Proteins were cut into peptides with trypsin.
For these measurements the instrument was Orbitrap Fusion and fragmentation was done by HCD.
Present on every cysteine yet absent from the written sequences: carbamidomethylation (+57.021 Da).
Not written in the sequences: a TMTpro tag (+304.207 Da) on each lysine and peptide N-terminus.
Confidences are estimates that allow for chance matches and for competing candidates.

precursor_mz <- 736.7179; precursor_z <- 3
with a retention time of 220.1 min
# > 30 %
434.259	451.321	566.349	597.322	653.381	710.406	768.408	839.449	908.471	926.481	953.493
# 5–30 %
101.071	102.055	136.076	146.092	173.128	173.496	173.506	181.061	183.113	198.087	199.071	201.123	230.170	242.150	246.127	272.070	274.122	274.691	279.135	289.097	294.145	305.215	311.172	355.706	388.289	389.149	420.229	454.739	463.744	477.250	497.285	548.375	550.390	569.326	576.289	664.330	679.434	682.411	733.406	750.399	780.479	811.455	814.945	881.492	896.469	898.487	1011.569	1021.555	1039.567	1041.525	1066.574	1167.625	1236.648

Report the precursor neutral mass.
From (m/z − 1.00728) × 3 we get 2207.132 Da.

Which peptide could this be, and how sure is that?
- EYLESLQCLDSDK (confidence 99%)

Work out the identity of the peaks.
Imm-Q: 101.071
Imm-E: 102.055
Imm-Y: 136.076
internal SL-CO: 173.128
internal SL-H2O: 183.113
internal SL: 201.123
internal LQ: 242.150
internal CL-CO: 246.127
internal CL: 274.122
internal QC: 289.097
whole tag: 305.215
internal CLD: 389.149
b1: 434.259
y1: 451.321
y2: 566.349
a2: 569.326
y7-H2O^2: 576.289
b2: 597.322
y3: 653.381
a3: 682.411
b3: 710.406
y4-H2O: 750.399
y4: 768.408
a4: 811.455
b4: 839.449
y5: 881.492
a5: 898.487
b5-H2O: 908.471
b5: 926.481
a6: 1011.569
b6-H2O: 1021.555
b6: 1039.567
y6: 1041.525
b7: 1167.625